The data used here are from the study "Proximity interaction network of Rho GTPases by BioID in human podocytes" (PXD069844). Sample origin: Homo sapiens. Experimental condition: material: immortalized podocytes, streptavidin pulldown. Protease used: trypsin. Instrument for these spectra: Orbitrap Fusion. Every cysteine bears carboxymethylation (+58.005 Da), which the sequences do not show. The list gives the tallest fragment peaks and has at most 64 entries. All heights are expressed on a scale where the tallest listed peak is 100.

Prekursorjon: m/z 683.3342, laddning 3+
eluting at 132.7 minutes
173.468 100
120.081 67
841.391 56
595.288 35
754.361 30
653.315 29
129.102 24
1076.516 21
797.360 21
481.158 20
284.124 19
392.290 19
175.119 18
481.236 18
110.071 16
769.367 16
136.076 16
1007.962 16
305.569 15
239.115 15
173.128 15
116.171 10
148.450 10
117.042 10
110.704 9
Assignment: SGVDGPHFPLSLSTCLFGR 90%
PTMs: only the fixed ones | Precursor mass error: -1.2 ppm | Cleavages seen: 5 of 18 | Protein's organism: Homo sapiens | Order not fixed by the main ion series: S1-F8, P9-L12, C15-G18
Fragment assignments: {"y1": 175.119, "y5": 653.315, "y6": 754.361, "y7": 841.391, "b8": 797.360, "b11-H2O": 1076.516, "a8": 769.367, "H immonium": 110.071, "F immonium": 120.081}